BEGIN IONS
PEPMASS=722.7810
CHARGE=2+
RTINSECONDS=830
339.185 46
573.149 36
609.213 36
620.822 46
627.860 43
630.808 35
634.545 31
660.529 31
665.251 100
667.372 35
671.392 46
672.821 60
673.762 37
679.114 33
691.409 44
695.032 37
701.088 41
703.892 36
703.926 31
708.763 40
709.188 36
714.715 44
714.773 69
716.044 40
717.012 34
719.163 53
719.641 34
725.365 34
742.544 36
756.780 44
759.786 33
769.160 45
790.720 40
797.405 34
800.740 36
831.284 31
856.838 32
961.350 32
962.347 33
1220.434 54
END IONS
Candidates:
#1 PQEEDMTDDLDH: 60%
#2 another sequence or form: 40%
Measured neutral mass: 1443.547 Da
Annotated peaks: 665.251 -> y(11)-H2O++; 961.350 -> y(8); 962.347 -> y(8) isotope

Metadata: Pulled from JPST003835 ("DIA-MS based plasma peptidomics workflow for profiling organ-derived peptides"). Species: Mus musculus. The workflow contained no protease digestion step. Data were collected on timsTOF HT.